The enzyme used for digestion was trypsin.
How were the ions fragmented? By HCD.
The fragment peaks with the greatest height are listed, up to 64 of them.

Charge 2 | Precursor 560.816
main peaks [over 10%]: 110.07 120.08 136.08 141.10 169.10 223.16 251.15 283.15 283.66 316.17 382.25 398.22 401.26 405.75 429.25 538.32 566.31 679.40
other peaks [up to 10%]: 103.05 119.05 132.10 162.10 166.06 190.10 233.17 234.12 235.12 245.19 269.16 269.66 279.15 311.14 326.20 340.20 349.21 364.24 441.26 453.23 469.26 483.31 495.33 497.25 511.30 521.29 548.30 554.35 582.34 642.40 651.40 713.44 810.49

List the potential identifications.
1) FYPAFIHIL (almost certain)

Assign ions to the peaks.
immonium H = 110.07 | immonium F = 120.08 | y1 = 132.10 | immonium Y = 136.08 | int(PA-CO) = 141.10 | int(PA) = 169.10 | int(IH-CO) = 223.16 | y2 = 245.19 | int(IH) = 251.15 | a2 = 283.15 | b2 = 311.14 | int(PAF) = 316.17 | y3-H2O = 364.24 | y3 = 382.25 | int(FIH) = 398.22 | y7²⁺ = 405.75 | int(PAFI) = 429.25 | int(AFIH) = 469.26 | y4 = 495.33 | int(FIHI) = 511.30 | int(PAFIH) = 566.31 | y5 = 642.40 | int(PAFIHI) = 679.40 | y6 = 713.44 | y7 = 810.49